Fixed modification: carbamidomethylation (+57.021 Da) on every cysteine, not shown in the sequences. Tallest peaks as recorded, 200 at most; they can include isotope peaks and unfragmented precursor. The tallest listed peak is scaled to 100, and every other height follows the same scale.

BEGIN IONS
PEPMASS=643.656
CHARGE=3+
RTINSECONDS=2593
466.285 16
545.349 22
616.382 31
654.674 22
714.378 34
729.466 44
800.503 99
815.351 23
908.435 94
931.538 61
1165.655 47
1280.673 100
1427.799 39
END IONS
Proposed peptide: LSGDEFDSFMALAEKLR [very high, 99%]
Molecular formula: C85H133N21O28S
Calculated monoisotopic mass: 1927.9350 Da
Intensity explained: 84%
Cleavages seen: 9 of 16
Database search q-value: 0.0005
Measured neutral mass: 1927.946 Da
Residues the ladder does not order: S2-E5, S8-F9, E14-R17
Assignments: 545.349 y4, 616.382 y5, 729.466 y6, 800.503 y7, 931.538 y8, 1165.655 y10, 1280.673 y11, 714.378 y12²⁺, 908.435 y16²⁺

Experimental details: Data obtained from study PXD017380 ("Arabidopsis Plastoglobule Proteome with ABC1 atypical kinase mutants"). The sample under study is from Arabidopsis thaliana. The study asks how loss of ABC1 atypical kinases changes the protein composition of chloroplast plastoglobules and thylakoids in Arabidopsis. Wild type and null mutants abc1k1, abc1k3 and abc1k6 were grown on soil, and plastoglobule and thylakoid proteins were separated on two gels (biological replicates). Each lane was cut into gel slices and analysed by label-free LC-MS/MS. Conditions of this sample: strain: Col-0; time: 2.5 weeks growth; medium: soil, 16 hour photoperiod. Digestion enzyme: trypsin. Mass spectrometer used: Q Exactive.